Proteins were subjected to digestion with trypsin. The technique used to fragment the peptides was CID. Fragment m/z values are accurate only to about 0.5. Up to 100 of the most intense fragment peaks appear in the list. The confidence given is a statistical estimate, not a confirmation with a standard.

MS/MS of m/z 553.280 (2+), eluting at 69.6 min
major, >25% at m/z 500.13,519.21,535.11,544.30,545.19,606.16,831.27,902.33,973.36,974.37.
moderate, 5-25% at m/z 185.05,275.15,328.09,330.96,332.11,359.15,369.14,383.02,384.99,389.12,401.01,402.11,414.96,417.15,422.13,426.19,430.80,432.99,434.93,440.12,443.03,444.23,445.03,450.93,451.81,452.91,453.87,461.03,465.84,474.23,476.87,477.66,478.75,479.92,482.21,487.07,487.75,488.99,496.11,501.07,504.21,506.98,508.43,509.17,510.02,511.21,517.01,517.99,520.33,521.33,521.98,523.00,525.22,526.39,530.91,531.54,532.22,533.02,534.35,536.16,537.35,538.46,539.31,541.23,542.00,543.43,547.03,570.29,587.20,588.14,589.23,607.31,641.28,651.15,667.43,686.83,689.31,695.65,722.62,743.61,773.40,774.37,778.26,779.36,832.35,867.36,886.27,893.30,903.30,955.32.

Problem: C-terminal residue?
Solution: It is asparagine (N).

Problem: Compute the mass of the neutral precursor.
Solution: 1104.545 Da, calculated as (m/z − 1.00728) × 2.

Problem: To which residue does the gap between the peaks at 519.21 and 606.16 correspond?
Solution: The step is 86.95; serine (S) has residue mass 87.03 and matches it.

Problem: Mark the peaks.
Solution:
275.15 y3 +AAN
422.13 y4 +F
519.21 y5 +P
606.16 y6 +S
778.26 y8 +GD
328.09 b3 +LLT
500.13 b5 +GD
587.20 b6 +S
831.27 b8 +PF
902.33 b9 +A
973.36 b10 +A
482.21 b5-H2O
955.32 b10-H2O
544.30 precursor-H2O++
501.07 b5 isotope
520.33 y5 isotope
607.31 y6 isotope
832.35 b8 isotope
903.30 b9 isotope
974.37 b10 isotope

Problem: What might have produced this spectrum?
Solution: {"LLTGDSPFAAN": 0.99}

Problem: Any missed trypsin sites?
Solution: No, none.